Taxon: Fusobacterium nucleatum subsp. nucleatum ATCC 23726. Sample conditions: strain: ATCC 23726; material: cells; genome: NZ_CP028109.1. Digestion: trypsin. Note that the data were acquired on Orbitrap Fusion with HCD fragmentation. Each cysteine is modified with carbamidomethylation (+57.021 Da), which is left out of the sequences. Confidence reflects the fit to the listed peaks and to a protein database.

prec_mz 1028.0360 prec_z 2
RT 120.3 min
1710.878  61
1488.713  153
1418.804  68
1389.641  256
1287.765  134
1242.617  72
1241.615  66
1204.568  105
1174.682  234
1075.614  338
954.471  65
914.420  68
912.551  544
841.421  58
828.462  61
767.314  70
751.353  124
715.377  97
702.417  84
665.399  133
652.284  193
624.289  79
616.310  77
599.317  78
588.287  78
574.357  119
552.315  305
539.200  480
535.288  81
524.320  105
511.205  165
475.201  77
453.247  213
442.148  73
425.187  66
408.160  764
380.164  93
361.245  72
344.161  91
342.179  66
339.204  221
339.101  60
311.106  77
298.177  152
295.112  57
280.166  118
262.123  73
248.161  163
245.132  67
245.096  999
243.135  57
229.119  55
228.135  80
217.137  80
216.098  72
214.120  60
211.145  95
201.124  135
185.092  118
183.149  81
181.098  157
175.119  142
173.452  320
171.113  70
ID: LGVPSIVGQSFENLYFER
Assignment confidence: probable
Other candidates: n/a
Chemical formula: C95H143N23O28
Calculated mass: 2054.0473 Da
Mass error: +4.9 ppm
Share of listed intensity explained: 8%
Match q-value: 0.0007
Source protein: histidine kinase (HMPREF0397_1826, D5RF40)
Residues: 188-205
Protein's organism: Fusobacterium nucleatum
Neutral mass: 2054.057 Da
Ions assigned: 175.12 = y1+, 841.42 = y6+, 1204.57 = y9+, 1389.64 = y11+, 1488.71 = y12+, 171.11 = b2+
Probably co-isolated: DIPM(ox)YMIVYPLQNVITK, charge 2, m/z 1027.54; its peaks: 229.12 = b2+, 248.16 = y2+, 361.25 = y3+, 574.36 = y5+, 702.42 = y6+, 767.31 = b6+, 912.55 = y8+, 1075.61 = y9+, 1174.68 = y10+, 1287.77 = y11+, 1418.80 = y12+